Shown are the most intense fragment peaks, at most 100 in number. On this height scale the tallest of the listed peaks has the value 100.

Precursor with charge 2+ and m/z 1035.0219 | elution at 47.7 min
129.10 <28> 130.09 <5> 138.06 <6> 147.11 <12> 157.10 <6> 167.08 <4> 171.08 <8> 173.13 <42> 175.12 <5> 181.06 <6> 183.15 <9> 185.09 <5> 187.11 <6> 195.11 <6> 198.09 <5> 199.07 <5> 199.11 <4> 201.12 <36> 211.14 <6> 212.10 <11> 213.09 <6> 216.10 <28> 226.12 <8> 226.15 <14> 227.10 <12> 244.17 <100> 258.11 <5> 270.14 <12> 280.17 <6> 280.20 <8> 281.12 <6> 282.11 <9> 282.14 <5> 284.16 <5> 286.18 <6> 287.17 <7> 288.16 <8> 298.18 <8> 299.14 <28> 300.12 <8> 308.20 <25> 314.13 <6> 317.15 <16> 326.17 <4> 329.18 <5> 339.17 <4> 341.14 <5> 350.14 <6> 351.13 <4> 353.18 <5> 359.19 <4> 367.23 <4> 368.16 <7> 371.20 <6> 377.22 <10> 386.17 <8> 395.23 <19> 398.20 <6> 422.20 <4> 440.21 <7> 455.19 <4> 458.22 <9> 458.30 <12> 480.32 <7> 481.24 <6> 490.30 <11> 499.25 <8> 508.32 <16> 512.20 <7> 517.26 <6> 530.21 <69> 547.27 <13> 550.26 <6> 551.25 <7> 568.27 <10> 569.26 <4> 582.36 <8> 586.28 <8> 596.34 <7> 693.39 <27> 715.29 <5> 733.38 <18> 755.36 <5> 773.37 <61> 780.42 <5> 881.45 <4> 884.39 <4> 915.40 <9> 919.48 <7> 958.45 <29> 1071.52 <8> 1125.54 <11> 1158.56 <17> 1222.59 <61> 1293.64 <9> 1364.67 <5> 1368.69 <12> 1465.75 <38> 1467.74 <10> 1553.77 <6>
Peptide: SLSQTSPPISIGQPESTDPK
Posterior probability: 99%
Chemical formula: C88H145N23O34 | Calculated monoisotopic mass: 2068.0324 Da | Mass error: -1.5 ppm | Matched intensity: 55% | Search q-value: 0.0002 | Precursor neutral mass: 2068.029 Da | Residues whose order the peaks leave open: S1-L2, Q4-T5, P7-I9, G12-Q13, P14-E15, S16-T17
Peak labels: y1 at 147.11, y2 at 244.17, y3 at 359.19, y5 at 547.27, y7 at 773.37, y9 at 958.45, y10 at 1071.52, y11 at 1158.56, y14 at 1465.75, y14^2 at 733.38, b2 at 201.12, b3 at 288.16, b5 at 517.26, y1-H2O at 129.10, y1-NH3 at 130.09, y2-H2O at 226.15, y7-H2O at 755.36, y8-NH3 at 884.39, b3-H2O at 270.14, b4-H2O at 398.20, b5-H2O at 499.25, b6-H2O at 586.28, a2 at 173.13, internal-PIS-H2O at 280.17, internal-SPP at 282.14, internal-PIS at 298.18, internal-SQT-H2O at 299.14, internal-PPI at 308.20, internal-PES at 314.13, internal-SQT at 317.15, internal-LSQ at 329.18, internal-SPPI at 395.23, internal-PESTD at 530.21, internal-PISIGQ at 596.34

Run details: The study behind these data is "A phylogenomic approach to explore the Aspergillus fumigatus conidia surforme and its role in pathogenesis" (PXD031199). Sample details: material: conidial surface peptides (trypsin shaving); medium: potato dextrose agar. Peptides were generated by digestion with trypsin. Measurements were performed with Q Exactive HF as the instrument.